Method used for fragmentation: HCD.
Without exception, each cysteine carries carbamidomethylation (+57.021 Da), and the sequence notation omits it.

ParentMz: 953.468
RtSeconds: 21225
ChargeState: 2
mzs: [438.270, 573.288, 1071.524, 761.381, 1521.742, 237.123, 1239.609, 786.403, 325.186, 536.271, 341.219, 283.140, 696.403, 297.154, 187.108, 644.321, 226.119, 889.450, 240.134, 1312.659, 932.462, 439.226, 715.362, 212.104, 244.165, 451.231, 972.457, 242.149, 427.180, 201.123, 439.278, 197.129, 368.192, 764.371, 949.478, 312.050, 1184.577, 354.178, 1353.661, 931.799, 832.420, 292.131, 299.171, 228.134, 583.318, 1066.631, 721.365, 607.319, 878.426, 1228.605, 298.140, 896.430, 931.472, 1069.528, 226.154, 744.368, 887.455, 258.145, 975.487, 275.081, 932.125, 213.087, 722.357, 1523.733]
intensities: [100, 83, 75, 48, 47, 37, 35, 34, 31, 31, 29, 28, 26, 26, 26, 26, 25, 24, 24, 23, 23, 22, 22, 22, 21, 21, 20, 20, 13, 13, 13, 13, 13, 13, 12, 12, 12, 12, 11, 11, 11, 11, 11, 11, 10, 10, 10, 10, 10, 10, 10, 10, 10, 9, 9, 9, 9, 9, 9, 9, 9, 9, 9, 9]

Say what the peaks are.
y5: 573.288
y6 +A: 644.321
y7 +A: 715.362
y8 +A: 786.403
y9 +T: 887.455
y11 +PS: 1071.524
y11^2+: 536.271
y13 +PA: 1239.609
y15 +GG: 1353.661
y17 +PA: 1521.742
y17^2+: 761.381
y19^2+ +AA: 832.420
y21^2+ +AG: 896.430
b10: 764.371
b12 +AP: 932.462
y2-H2O: 258.145
GGP internal: 212.104
PAG internal: 226.119
AAP internal: 240.134
PAGG internal: 283.140
GAAP internal: 297.154
PAE internal: 298.140
PAEE internal: 427.180
PAGGPA internal: 451.231

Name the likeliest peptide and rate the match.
{"(+43.01)-AAGAAPAGGPAPSTAAAPAEEK": "99%"}

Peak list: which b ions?
b10 and b12.

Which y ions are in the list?
y5, y6, y7, y8, y9, y11, y13, y15, y17, y19 and y21.

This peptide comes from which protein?
Large ribosomal subunit protein P1 (RPLP1, P05386), residues 71 to 92.